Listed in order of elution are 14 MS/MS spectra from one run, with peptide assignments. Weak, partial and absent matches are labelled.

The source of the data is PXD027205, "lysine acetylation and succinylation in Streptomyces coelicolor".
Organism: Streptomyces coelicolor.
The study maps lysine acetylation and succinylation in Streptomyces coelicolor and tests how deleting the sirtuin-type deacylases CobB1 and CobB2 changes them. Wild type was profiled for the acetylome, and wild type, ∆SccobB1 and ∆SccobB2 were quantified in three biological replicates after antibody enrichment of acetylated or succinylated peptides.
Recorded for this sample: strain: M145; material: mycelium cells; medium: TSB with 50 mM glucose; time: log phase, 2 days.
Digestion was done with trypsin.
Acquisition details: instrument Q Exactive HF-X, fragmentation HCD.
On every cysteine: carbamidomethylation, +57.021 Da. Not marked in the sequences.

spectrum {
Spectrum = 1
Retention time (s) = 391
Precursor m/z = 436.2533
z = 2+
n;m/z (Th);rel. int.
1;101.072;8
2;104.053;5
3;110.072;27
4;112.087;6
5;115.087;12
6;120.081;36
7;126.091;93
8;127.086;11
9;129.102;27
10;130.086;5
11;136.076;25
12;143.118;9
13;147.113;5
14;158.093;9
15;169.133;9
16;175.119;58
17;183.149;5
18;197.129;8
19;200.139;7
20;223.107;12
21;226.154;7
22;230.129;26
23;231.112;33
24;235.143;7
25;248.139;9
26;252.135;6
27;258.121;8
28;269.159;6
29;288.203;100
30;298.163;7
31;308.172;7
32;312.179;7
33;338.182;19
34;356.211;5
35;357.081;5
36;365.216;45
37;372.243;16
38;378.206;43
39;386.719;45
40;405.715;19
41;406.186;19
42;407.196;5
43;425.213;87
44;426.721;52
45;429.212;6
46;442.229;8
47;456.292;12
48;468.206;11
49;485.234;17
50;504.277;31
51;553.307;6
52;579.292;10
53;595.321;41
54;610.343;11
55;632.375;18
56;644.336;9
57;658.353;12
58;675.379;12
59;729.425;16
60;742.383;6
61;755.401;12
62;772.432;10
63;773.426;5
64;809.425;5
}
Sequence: VPK[+43.0058]TDLR (good, 90%)
Assigned peaks: 288.203 (y2), 175.119 (y1), 386.719 (y6^2), 378.206 (y6-NH3^2), 504.277 (y4), 485.234 (int. PK[+43.0058]TD), 755.401 (y6-NH3), 675.379 (y5), 658.353 (y5-NH3), 772.432 (y6), 169.133 (a2), 158.093 (y1-NH3), 197.129 (b2), 235.143 (b4^2), 112.087 (immonium R-NH3)

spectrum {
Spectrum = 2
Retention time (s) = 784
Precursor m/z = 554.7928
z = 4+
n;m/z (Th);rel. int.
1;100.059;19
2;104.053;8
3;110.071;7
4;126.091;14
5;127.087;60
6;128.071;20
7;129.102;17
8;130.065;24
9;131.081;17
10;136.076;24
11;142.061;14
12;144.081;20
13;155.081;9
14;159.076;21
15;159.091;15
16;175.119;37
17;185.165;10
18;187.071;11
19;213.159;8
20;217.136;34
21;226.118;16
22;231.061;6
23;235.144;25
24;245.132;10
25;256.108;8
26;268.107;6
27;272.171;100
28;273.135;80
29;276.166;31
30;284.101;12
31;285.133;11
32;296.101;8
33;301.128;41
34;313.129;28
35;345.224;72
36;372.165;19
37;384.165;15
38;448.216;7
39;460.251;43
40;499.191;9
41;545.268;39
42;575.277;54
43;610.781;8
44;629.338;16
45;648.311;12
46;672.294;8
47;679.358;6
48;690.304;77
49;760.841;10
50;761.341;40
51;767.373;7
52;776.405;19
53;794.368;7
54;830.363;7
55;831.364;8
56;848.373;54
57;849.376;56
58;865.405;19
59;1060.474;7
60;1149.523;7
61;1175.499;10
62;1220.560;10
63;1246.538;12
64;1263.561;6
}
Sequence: IVVDK[+43.0058]HHGSLQVESVPGDTR (speculative, 30%); something else (fair, 70%)
Assigned peaks: 273.135 (y5^2), 545.268 (y5), 175.119 (y1), 276.166 (y2), 629.338 (b11^2), 185.165 (a2), 213.159 (b2), 448.216 (y4), 110.071 (immonium H)

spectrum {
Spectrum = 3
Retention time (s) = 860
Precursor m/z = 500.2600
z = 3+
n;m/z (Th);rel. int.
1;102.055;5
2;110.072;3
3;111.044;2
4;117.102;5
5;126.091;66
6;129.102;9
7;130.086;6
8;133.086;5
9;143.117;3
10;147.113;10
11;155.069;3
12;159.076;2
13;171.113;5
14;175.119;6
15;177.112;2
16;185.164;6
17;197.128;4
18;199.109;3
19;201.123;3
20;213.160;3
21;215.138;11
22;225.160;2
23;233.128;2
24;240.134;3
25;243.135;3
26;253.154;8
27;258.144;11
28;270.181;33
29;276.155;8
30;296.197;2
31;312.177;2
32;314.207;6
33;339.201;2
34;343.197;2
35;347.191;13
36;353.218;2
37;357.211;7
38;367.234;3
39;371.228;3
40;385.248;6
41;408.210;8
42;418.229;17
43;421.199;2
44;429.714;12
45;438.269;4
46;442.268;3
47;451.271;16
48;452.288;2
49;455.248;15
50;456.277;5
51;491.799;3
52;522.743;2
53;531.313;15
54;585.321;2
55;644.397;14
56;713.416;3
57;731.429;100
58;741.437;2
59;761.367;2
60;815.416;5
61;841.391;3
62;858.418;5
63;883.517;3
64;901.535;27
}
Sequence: EIVLGEPYDK[+43.0058]HR (tentative, 40%); something else (tentative, 60%)
Assigned peaks: 429.714 (y6^2), 215.138 (a2), 314.207 (a3), 175.119 (y1), 102.055 (a1), 858.418 (y6), 243.135 (b2), 110.072 (immonium H), 841.391 (y6-NH3), 421.199 (y6-NH3^2), 761.367 (y5), 312.177 (y2), 522.743 (y8^2)

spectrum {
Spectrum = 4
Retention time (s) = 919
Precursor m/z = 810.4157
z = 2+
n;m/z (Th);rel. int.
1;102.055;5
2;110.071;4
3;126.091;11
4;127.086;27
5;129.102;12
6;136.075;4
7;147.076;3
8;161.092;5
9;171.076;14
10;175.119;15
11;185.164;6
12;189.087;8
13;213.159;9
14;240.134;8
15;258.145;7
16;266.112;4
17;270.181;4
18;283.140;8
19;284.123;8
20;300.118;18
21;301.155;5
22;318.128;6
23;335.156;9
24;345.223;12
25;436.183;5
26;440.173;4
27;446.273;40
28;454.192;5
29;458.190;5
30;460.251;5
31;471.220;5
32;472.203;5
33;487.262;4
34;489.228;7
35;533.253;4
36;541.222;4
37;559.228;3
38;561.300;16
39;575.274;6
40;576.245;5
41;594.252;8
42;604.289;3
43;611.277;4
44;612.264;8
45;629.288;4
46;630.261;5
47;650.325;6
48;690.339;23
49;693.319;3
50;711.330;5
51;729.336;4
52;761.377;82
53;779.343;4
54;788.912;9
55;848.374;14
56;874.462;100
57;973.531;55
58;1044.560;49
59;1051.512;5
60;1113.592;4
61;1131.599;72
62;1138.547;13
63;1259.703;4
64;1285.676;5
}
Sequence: STEK[+43.0058]SAVIAEDGTLR (good, 90%)
Assigned peaks: 874.462 (y8), 761.377 (y7), 1131.599 (y11), 973.531 (y9), 1044.560 (y10), 446.273 (y4), 690.339 (y6), 300.118 (b3-H2O), 561.300 (y5), 175.119 (y1), 171.076 (b2-H2O), 213.159 (int. VI), 189.087 (b2), 240.134 (int. SAV-H2O), 258.145 (int. SAV), 489.228 (b4), 318.128 (b3), 185.164 (int. VI-CO), 102.055 (immonium E), 472.203 (b4-NH3), 471.220 (b4-H2O), 161.092 (a2), 1285.676 (y12-NH3), 1113.592 (y11-H2O), 629.288 (b6-H2O), 729.336 (b7-NH3)

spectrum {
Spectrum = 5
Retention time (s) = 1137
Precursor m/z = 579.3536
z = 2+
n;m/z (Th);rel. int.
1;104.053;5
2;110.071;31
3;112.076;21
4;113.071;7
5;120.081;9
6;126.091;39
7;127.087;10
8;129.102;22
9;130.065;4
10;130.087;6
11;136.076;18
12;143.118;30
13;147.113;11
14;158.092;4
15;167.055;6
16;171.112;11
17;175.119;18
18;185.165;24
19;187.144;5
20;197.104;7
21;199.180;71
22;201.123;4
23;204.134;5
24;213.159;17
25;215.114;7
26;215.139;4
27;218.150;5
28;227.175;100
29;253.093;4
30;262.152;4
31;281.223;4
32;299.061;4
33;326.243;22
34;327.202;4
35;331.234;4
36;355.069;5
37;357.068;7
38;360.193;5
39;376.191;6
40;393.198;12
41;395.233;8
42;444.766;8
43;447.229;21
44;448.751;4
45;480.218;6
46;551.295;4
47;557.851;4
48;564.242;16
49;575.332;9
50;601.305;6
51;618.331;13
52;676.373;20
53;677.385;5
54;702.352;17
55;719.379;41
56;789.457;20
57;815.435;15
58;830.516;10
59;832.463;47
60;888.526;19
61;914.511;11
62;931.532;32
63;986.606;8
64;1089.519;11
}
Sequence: LLVLTK[+43.0058]ANSR (good, 90%)
Assigned peaks: 227.175 (b2), 199.180 (a2), 832.463 (y7), 719.379 (y6), 931.532 (y8), 185.165 (int. LV-CO), 326.243 (b3), 447.229 (y4), 175.119 (y1), 213.159 (int. LV), 702.352 (y6-NH3), 815.435 (y7-NH3), 618.331 (y5), 914.511 (y8-NH3), 376.191 (y3), 601.305 (y5-NH3), 187.144 (int. LT-CO), 360.193 (y6^2), 215.139 (int. LT), 158.092 (y1-NH3), 262.152 (y2)

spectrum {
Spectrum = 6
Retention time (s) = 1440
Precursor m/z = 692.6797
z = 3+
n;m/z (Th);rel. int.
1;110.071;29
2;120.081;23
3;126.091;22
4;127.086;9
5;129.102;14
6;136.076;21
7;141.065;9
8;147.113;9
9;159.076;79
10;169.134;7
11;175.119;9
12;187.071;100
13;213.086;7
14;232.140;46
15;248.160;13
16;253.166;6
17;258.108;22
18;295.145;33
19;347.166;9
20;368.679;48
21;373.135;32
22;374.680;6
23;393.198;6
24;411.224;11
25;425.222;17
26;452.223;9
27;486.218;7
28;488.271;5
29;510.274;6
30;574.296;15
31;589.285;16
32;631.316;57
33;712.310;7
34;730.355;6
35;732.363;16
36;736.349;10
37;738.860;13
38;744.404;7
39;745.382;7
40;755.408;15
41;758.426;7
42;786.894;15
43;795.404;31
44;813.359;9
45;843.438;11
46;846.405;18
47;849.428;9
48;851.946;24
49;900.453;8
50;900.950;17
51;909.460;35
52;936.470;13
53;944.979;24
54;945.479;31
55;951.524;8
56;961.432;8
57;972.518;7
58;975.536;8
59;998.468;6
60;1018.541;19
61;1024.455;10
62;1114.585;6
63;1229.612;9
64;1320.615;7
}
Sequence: DAADILRPVYDNTGGK[+42.0106]DGR selected as M+1 (firm, 99%)
Assigned peaks: 187.071 (b2), 159.076 (a2), 631.316 (y6), 232.140 (y2), 909.460 (y16^2), 373.135 (b4), 945.479 (y17^2+i), 795.404 (y14^2), 851.946 (y15^2), 944.979 (y17^2), 126.091 (immonium K(ac)-NH3), 258.108 (b3), 136.076 (immonium Y), 846.405 (y8), 900.950 (y16-NH3^2), 732.363 (y7), 755.408 (b7), 574.296 (y5), 786.894 (y14-NH3^2), 936.470 (y17-NH3^2), 738.860 (y13^2), 843.438 (y15-NH3^2), 175.119 (y1), 347.166 (y3), 1229.612 (b11), 961.432 (y9), 900.453 (y16-H2O^2), 951.524 (b9), 486.218 (b5), 1320.615 (y12), 730.355 (y13-NH3^2), 1114.585 (b10)

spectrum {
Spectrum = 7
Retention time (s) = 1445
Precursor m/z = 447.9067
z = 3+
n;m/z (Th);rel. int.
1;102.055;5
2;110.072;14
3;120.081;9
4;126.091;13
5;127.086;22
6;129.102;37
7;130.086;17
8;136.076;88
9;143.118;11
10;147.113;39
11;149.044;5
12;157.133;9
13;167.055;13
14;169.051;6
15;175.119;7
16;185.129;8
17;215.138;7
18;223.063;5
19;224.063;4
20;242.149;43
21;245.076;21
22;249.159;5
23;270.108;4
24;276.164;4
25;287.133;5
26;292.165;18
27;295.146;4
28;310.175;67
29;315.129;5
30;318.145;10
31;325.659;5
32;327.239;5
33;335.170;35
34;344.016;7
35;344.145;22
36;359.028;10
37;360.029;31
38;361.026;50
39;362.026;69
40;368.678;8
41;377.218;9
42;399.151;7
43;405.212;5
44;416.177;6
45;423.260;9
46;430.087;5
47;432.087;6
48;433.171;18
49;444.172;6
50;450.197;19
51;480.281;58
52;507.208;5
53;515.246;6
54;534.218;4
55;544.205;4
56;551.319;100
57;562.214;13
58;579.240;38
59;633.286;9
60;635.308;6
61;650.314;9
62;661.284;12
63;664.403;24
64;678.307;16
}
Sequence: [+43.0058]-YKDEVIAGLYK (tentative, 50%); YK[+43.0058]DEVIAGLYK (tentative, 40%)
Assigned peaks, taking the likeliest candidate: 551.319 (y5), 136.076 (immonium Y), 310.175 (y2), 480.281 (y4), 242.149 (int. IAG), 147.113 (y1), 579.240 (b4), 129.102 (y1-H2O), 335.170 (b2), 664.403 (y6), 344.145 (int. DEV), 245.076 (int. DE), 450.197 (b3), 433.171 (b3-NH3), 292.165 (y2-H2O), 130.086 (y1-NH3), 678.307 (b5), 562.214 (b4-NH3), 661.284 (b5-NH3), 318.145 (b2-NH3), 423.260 (y3), 650.314 (a5), 157.133 (int. IA-CO), 185.129 (int. IA), 405.212 (int. AGLY), 102.055 (immonium E), 276.164 (y5^2)

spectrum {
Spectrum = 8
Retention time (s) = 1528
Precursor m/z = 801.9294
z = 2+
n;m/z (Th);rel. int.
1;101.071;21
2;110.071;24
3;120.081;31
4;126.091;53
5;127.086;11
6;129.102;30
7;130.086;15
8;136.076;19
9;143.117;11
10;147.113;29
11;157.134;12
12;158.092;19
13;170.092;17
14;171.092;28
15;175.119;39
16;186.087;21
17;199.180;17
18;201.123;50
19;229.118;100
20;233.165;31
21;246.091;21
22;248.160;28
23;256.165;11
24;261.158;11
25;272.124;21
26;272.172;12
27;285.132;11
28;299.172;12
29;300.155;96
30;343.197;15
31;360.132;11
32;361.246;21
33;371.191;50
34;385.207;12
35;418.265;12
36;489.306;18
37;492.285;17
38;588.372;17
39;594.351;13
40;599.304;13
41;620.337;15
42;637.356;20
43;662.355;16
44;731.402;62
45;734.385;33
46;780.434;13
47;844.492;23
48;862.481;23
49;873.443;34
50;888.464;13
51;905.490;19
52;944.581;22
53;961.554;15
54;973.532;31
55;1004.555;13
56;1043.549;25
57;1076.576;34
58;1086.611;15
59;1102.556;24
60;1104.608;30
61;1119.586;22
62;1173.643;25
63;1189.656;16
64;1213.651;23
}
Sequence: VEAALDVK[+43.0058]NQMLTK (good, 90%)
Assigned peaks: 229.118 (b2), 300.155 (b3), 371.191 (b4), 201.123 (a2), 734.385 (y6), 129.102 (y1-H2O), 147.113 (y1), 248.160 (y2), 1102.556 (y9-NH3), 1119.586 (y9), 272.124 (int. EAA), 361.246 (y3), 101.071 (immonium Q), 905.490 (y7), 492.285 (y4), 343.197 (a4), 130.086 (y1-NH3), 620.337 (y5), 1004.555 (y8), 599.304 (b6), 888.464 (y7-NH3), 385.207 (int. EAAL), 256.165 (int. AAL)

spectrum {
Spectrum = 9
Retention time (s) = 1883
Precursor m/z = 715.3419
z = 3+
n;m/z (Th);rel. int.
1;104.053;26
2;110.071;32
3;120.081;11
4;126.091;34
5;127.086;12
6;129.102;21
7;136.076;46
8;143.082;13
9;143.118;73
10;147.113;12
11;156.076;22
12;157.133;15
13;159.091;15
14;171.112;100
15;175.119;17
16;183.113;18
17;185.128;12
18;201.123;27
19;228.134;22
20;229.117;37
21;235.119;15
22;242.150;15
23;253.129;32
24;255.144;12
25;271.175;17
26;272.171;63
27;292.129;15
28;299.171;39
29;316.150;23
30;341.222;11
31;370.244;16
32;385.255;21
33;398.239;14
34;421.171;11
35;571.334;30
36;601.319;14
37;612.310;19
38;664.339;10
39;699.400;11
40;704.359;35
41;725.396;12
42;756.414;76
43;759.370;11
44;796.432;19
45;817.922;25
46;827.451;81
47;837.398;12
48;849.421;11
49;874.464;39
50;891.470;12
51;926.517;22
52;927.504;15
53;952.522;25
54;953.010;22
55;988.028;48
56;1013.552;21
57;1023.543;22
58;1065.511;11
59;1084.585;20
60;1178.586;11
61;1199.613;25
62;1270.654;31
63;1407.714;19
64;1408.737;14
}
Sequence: LDSMYQEVILDHYK[+42.0106]NPH (good, 90%)
Assigned peaks: 143.118 (immonium K(ac)), 136.076 (immonium Y), 229.117 (b2), 126.091 (immonium K(ac)-NH3), 110.071 (immonium H), 253.129 (y2), 201.123 (a2), 104.053 (immonium M), 316.150 (b3), 156.076 (y1), 235.119 (y2-H2O), 837.398 (y6), 849.421 (y13^2), 1065.511 (y8), 1178.586 (y9), 759.370 (y12-NH3^2)

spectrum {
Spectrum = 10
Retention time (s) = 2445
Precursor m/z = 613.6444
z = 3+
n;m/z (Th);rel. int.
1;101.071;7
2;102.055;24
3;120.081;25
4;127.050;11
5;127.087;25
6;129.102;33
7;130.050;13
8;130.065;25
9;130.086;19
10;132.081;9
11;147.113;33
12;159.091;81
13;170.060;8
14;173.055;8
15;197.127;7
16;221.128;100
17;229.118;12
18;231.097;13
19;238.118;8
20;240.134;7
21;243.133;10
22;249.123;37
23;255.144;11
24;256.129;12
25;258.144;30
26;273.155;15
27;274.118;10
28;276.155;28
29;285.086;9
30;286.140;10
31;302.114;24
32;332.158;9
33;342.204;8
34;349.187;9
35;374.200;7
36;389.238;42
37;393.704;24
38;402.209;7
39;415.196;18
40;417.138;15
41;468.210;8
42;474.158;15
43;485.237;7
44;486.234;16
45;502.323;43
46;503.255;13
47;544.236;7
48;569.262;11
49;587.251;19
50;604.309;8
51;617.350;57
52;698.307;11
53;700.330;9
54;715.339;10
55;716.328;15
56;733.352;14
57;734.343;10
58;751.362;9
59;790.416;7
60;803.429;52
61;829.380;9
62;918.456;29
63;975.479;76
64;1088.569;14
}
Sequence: TFTK[+43.0058]TELGDWDLLEK (good, 90%)
Assigned peaks: 221.128 (a2), 159.091 (immonium W), 975.479 (y8), 617.350 (y5), 803.429 (y6), 502.323 (y4), 389.238 (y3), 249.123 (b2), 129.102 (y1-H2O), 147.113 (y1), 258.144 (y2-H2O), 918.456 (y7), 276.155 (y2), 120.081 (immonium F), 393.704 (y6-NH3^2), 302.114 (int. DW), 102.055 (immonium E), 130.086 (y1-NH3), 415.196 (int. WDL), 273.155 (int. TK[+43.0058]), 417.138 (int. DWD), 474.158 (int. GDWD), 733.352 (b6-H2O), 1088.569 (y9), 231.097 (int. TE), 229.118 (int. DL), 255.144 (int. TK[+43.0058]-H2O), 274.118 (int. DW-CO), 286.140 (int. LGD), 243.133 (int. EL), 332.158 (b3-H2O), 751.362 (b6), 173.055 (int. GD), 342.204 (int. DLL), 604.309 (b5-H2O)

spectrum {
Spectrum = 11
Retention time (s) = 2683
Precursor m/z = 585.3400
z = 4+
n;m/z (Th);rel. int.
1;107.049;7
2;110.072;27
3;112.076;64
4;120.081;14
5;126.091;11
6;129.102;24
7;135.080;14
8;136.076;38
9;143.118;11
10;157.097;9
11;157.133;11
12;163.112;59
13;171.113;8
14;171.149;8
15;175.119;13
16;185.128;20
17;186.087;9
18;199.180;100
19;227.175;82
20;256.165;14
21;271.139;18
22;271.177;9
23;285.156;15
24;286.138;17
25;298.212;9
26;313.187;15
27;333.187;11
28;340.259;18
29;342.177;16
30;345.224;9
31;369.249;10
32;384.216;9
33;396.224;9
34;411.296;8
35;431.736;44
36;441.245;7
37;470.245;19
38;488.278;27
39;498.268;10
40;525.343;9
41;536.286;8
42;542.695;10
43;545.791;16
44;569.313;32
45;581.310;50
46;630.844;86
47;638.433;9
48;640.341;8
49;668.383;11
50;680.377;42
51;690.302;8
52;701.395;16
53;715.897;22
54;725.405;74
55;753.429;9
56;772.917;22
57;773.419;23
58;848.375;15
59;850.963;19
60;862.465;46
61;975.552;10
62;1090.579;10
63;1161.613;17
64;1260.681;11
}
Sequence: LLLAAGVK[+27.9949]NAVVADIHGVVHTGR (good, 90%)
Assigned peaks: 199.180 (a2), 630.844 (y12^2), 227.175 (b2), 725.405 (y7), 581.310 (y11^2), 862.465 (y8), 431.736 (y8^2), 680.377 (y13^2), 569.313 (y5), 488.278 (y9^2), 110.072 (immonium H), 129.102 (int. GV-CO), 773.419 (y15^2+i), 772.917 (y15^2), 715.897 (y14^2), 185.128 (int. LA), 850.963 (y16^2), 470.245 (y4), 340.259 (b3), 271.139 (int. K[+27.9949]N), 286.138 (int. VAD), 1161.613 (y11), 545.791 (y10^2), 342.177 (int. K[+27.9949]NA), 285.156 (int. NAV), 313.187 (int. GVK[+27.9949]), 256.165 (int. VK[+27.9949]), 175.119 (y1), 1260.681 (y12), 668.383 (y6), 157.133 (int. LA-CO), 333.187 (y3), 143.118 (int. AV-CO), 975.552 (y9), 369.249 (int. LLAA), 1090.579 (y10), 298.212 (int. LLA), 186.087 (int. NA), 157.097 (int. GV), 411.296 (b4), 171.113 (int. AV), 441.245 (int. VK[+27.9949]NA)

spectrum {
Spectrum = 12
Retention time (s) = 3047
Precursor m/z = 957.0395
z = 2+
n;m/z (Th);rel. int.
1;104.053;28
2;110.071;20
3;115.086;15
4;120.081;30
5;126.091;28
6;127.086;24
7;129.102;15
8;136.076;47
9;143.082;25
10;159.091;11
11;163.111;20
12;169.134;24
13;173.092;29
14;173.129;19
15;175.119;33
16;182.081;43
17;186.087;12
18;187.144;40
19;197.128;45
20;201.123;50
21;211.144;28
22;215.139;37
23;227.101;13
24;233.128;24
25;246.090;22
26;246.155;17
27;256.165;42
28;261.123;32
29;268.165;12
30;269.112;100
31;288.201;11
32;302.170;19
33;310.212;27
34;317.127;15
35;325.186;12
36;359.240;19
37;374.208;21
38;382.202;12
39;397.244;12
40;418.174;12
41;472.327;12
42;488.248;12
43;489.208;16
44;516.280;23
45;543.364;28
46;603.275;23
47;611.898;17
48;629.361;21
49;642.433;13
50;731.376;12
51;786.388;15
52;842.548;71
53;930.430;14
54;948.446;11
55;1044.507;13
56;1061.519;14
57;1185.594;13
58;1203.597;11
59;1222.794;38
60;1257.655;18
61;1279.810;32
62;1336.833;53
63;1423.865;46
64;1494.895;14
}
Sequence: TAMNASGGPK[+42.0106]ISLVALLAR selected as M+1 (firm, 99%)
Assigned peaks: 842.548 (y8), 1336.833 (y13), 1423.865 (y14), 1222.794 (y11), 175.119 (y1), 1279.810 (y12), 173.092 (b2), 543.364 (y5), 104.053 (immonium M), 126.091 (immonium K(ac)-NH3), 359.240 (y3), 246.155 (y2), 611.898 (y11^2), 489.208 (b5), 317.127 (int. AMN), 1494.895 (y15), 642.433 (y6), 325.186 (int. GPK[+42.0106]), 418.174 (b4), 472.327 (y4)

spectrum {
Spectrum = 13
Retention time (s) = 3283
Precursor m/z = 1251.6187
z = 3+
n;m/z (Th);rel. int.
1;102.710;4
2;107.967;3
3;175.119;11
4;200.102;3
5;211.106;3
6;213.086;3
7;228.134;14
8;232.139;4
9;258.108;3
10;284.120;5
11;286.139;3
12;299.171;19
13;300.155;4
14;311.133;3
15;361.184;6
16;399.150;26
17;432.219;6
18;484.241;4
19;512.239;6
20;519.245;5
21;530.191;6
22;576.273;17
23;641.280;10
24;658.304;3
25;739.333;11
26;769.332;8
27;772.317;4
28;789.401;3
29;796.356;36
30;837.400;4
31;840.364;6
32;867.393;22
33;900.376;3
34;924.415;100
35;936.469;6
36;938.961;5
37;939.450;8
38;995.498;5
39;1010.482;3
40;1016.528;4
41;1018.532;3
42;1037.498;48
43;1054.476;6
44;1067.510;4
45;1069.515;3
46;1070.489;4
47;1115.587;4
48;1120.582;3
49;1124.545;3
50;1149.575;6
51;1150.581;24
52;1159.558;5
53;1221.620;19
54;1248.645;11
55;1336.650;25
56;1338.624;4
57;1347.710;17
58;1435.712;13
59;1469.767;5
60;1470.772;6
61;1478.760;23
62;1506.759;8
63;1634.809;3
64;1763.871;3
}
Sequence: VEAN[+0.9840]GLPAFAHYK[+42.0106]PDPEAGGFAPWAVQVLEISDGR selected as M+1 (tentative, 55%); something else (tentative, 45%)
Assigned peaks: 867.393 (b16-NH3^2), 175.119 (y1), 1470.772 (y13+i), 1469.767 (y13), 232.139 (y2), 300.155 (b3), 1016.528 (y9), 1115.587 (y10), 211.106 (b2-H2O), 789.401 (y7), 658.304 (y6-H2O)

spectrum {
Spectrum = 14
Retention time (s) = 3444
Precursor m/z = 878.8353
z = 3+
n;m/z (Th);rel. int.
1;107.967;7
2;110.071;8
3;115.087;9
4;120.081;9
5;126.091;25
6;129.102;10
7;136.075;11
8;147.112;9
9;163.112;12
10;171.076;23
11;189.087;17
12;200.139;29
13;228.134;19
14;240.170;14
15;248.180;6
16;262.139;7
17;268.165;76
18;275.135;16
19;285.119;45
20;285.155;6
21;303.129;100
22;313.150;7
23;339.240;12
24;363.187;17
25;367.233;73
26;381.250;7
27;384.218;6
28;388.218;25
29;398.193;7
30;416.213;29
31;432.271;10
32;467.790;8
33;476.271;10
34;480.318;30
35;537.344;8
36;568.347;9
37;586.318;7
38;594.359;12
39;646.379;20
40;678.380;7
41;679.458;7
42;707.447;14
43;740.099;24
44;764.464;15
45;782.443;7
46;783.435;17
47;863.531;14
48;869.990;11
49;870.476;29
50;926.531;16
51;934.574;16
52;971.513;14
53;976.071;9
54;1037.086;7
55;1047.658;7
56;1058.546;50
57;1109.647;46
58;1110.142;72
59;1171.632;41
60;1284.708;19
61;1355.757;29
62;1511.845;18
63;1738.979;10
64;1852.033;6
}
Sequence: STNLPK[+42.0106]VLGGLGVAIISTSHGLLTDK selected as M+1 (firm, 99%)
Assigned peaks: 303.129 (b3), 268.165 (int. PK[+42.0106]), 367.233 (int. PK[+42.0106]V), 1110.142 (y22^2+i), 1058.546 (y10), 1109.647 (y22^2), 285.119 (b3-H2O), 1171.632 (y11), 480.318 (int. LPK[+42.0106]V), 416.213 (b4), 200.139 (int. NL-CO), 1355.757 (y13), 870.476 (y8), 388.218 (a4), 126.091 (immonium K(ac)-NH3), 171.076 (b2-H2O), 646.379 (y6), 228.134 (int. NL), 1284.708 (y12), 1511.845 (y15), 189.087 (b2), 783.435 (y7), 363.187 (y3), 275.135 (a3), 926.531 (y19^2), 240.170 (int. PK[+42.0106]-CO), 971.513 (y9), 594.359 (int. PK[+42.0106]VLGG), 869.990 (y18^2), 476.271 (y4), 129.102 (y1-H2O), 1738.979 (y18), 147.112 (y1), 976.071 (y20^2), 110.071 (immonium H), 678.380 (y13^2), 262.139 (y2), 782.443 (b7), 381.250 (int. LPK[+42.0106]), 586.318 (y11^2), 1852.033 (y19), 285.155 (int. GGLG)